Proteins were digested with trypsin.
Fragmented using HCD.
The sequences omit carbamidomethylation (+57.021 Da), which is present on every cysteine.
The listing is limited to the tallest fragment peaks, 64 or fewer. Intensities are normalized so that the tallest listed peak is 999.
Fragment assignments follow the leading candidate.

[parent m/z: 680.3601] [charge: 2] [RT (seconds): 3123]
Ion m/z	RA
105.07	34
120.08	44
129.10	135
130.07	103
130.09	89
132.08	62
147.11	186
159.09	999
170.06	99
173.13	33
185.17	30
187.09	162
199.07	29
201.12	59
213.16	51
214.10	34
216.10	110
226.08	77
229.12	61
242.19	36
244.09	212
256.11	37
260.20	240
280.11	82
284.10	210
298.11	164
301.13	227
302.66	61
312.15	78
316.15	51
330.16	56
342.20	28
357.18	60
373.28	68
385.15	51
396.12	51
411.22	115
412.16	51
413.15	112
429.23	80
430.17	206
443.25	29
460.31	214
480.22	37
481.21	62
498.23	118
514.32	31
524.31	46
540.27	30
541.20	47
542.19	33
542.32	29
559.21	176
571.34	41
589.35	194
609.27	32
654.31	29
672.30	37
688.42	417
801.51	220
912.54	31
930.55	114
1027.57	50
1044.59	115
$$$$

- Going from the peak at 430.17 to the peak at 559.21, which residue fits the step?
  The spacing of 129.04 matches glutamate (E), whose residue mass is 129.04.

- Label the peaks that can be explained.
  - 147.11: y1 +K
- 260.20: y2 +L
- 373.28: y3 +I
- 460.31: y4 +S
- 589.35: y5 +E
- 688.42: y6 +V
- 801.51: y7 +I
- 930.55: y8 +E
- 1044.59: y9 +N
- 430.17: b3 +(ac)-SWN
- 559.21: b4 +E
- 672.30: b5 +I
- 129.10: y1-H2O
- 130.09: y1-NH3
- 242.19: y2-H2O
- 571.34: y5-H2O
- 912.54: y8-H2O
- 1027.57: y9-NH3
- 412.16: b3-H2O
- 413.15: b3-NH3
- 541.20: b4-H2O
- 542.19: b4-NH3
- 173.13: internal-SI-CO
- 185.17: internal-IV-CO
- 201.12: internal-SI
- 213.16: internal-IV
- 216.10: internal-NE-CO
- 226.08: internal-NE-H2O
- 229.12: internal-VE
- 244.09: internal-NE
- 301.13: internal-WN
- 312.15: internal-ESI-H2O
- 316.15: internal-VES
- 330.16: internal-ESI
- 342.20: internal-EIV
- 357.18: internal-NEI
- 429.23: internal-IVES
- 443.25: internal-ESIL
- 159.09: W immonium

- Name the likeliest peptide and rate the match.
  (ac)-SWNEIVESILK
Confidence: 99%
Competing matches: -